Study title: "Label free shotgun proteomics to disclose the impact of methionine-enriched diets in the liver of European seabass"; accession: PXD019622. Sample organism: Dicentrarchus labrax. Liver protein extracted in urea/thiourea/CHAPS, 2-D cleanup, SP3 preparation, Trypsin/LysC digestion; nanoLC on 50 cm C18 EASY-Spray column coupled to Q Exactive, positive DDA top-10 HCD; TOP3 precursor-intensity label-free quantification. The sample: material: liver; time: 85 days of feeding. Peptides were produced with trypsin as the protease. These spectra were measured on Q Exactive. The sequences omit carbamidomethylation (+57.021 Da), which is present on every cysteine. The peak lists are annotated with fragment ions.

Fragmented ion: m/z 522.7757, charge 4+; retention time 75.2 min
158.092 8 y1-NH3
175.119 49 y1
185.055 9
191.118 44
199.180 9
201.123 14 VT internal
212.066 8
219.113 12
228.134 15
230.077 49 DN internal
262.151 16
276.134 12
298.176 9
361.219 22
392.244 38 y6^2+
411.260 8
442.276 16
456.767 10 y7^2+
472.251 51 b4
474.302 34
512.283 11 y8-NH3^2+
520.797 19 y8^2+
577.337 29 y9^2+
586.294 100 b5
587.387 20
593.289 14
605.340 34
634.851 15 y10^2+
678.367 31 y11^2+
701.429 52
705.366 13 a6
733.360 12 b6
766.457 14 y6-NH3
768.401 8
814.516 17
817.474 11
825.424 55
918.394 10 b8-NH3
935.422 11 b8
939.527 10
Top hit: RVTDNFSDLQEPLELRR
Probability: 0.99
Mods: none | Error: -1.1 ppm | Explained intensity: 53% | Bond coverage: 9 of 16 | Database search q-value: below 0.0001 | Protein: Spectrin beta chain (sptbn2, A0A8C4DBY1) | Protein positions: 1500-1516 | Protein's organism: Dicentrarchus labrax | Measured neutral mass: 2087.074 Da | Order taken from the database: R1-D4, P12-R16